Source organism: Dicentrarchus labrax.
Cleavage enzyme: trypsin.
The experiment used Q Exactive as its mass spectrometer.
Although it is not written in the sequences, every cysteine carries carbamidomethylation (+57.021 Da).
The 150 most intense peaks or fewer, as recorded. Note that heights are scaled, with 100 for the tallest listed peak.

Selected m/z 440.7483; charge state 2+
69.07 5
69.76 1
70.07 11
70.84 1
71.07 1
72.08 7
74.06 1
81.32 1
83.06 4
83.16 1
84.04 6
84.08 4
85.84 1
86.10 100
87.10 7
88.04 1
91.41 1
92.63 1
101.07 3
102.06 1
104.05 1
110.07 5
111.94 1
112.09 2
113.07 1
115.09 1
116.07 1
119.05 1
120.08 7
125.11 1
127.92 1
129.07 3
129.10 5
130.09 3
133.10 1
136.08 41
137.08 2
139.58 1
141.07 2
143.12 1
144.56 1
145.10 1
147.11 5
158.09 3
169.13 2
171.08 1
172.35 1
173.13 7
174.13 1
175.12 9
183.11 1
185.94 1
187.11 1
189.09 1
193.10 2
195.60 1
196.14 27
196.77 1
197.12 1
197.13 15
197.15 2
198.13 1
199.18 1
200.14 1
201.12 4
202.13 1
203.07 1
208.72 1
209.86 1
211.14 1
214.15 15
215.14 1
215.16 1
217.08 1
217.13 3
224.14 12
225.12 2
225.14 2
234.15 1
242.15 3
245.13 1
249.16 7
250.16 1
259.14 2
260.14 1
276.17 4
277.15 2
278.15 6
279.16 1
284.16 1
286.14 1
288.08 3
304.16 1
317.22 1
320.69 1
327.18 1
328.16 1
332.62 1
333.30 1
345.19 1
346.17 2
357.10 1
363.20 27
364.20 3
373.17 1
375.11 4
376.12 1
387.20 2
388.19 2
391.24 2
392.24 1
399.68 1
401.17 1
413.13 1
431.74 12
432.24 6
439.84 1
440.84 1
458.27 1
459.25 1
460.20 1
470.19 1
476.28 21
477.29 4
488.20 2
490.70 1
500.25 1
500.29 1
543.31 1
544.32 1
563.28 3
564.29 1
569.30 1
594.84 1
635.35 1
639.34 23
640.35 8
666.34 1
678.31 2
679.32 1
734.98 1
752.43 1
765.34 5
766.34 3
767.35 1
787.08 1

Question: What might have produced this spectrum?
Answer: QLYLSTR [99%]

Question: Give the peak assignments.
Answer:
175.12,y1+
276.17,y2+
363.20,y3+
476.28,y4+
639.34,y5+
752.43,y6+
242.15,b2+
158.09,y1-NH3+
259.14,y2-NH3+
345.19,y3-H2O+
346.17,y3-NH3+
458.27,y4-H2O+
459.25,y4-NH3+
224.14,b2-H2O+
225.12,b2-NH3+
387.20,b3-H2O+
388.19,b3-NH3+
500.29,b4-H2O+
101.07,a1+
214.15,a2+
431.74,parent-H2O++
171.08,int ST-H2O
189.09,int ST
249.16,int LY-CO
277.15,int LY
74.06,T immonium
84.04,Q-NH3 immonium
86.10,L/I immonium
112.09,R-NH3 immonium
136.08,Y immonium
87.10,L/I immonium M+1
137.08,Y immonium M+1
215.16,a2+ M+1
225.14,b2-H2O+ M+1
250.16,int LY-CO M+1
364.20,y3+ M+1
432.24,parent-H2O++ M+1
477.29,y4+ M+1
640.35,y5+ M+1
Likely also present: ISDGDLMK/2 at m/z 439.72, with y1+ 147.11, b2+ 201.12, y2+ 278.15, b4+ 373.17, y3+ 391.24, b5+ 488.20, y5+ 563.28, y6+ 678.31, y7+ 765.34